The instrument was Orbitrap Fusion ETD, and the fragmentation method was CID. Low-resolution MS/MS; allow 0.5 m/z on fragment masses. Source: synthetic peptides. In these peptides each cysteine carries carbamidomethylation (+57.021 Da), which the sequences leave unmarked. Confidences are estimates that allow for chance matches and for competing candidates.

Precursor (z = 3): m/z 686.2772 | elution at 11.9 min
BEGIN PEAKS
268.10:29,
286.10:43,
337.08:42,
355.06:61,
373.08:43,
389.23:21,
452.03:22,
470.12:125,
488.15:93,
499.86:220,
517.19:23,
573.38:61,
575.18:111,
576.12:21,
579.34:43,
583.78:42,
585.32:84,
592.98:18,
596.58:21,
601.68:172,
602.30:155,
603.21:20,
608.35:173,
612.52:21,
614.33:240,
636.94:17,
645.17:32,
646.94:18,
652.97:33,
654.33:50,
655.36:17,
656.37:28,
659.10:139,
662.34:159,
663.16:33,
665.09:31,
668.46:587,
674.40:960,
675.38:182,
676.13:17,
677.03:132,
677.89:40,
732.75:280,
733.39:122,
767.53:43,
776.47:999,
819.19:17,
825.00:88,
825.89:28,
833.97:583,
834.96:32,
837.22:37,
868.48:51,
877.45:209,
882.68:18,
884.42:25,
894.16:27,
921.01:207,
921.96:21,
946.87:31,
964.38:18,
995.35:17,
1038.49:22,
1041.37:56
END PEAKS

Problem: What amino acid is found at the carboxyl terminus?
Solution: K (lysine).

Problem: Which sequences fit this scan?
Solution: ESSSDSDM[Oxidation]GFHESQQNQK
Match probability: 99%

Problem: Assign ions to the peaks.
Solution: 776.47 -> y13 2+; 833.97 -> y14 2+; 732.75 -> y12 2+; 614.33 -> y16 3+; 499.86 -> y8 2+; 877.45 -> y15 2+; 921.01 -> y16 2+; 601.68 -> y10 2+; 575.18 -> b6-H2O; 488.15 -> b5-H2O; 825.00 -> y14-H2O 2+; 585.32 -> y15 3+; 573.38 -> y9 2+; 1041.37 -> b10-H2O; 286.10 -> b3-H2O; 373.08 -> b4-H2O; 837.22 -> b8-H2O; 517.19 -> y4; 389.23 -> y3; 576.12 -> b6-H2O isotope

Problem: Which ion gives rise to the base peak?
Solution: The ion y13 2+ gives the peak at m/z 776.47; it corresponds to the last 13 residues (SDMGFHESQQNQK), charge 2+.

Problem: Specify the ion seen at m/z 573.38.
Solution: m/z 573.38 is labelled y9 2+, which refers to the last 9 residues (FHESQQNQK), charge 2+.